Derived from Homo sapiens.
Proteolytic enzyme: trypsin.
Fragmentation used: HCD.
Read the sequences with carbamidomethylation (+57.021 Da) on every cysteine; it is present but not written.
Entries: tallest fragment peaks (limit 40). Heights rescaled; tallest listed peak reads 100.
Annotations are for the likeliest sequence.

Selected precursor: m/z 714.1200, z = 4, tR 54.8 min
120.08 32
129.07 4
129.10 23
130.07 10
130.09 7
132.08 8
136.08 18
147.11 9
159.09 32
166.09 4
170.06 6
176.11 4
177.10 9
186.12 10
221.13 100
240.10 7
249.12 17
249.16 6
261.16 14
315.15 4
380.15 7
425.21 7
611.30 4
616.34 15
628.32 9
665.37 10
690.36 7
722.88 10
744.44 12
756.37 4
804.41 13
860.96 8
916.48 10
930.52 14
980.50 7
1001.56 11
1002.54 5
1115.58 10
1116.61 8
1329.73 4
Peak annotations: 147.11 is y(1) +K, 261.16 is y(2) +N, 616.34 is y(5) +QNL, 744.44 is y(6) +K, 930.52 is y(7) +W, 1001.56 is y(8) +A, 1115.58 is y(9) +N, 1329.73 is y(11) +TL, 665.37 is y(11)^2+, 722.88 is y(12)^2+ +D, 804.41 is y(13)^2+ +Y, 860.96 is y(14)^2+ +L, 249.12 is b(2) +TF, 690.36 is b(6), 129.10 is y(1)-18, 130.09 is y(1)-17, 916.48 is y(15)-17^2+, 980.50 is y(16)-17^2+, 221.13 is a(2), 186.12 is internal-GK, 315.15 is internal-QW, 380.15 is internal-YDT, 120.08 is Imm-F, 136.08 is Imm-Y, 159.09 is Imm-W
Sequence: TFGKQQWQQLYDTLNAWKQNLNK with an M+1 precursor
Est. probability: 0.90
Alternative assignments: none in contention
Modifications: none; Chemical formula: C130H194N36O37; Monoisotopic mass: 2851.4406 Da; Taxon: Homo sapiens; Neutral mass: 2852.451 Da (M+1 peak); Residues the ladder does not order: T1-F2, G3-Q6, W7-Q9, T13-L14, Q19-L21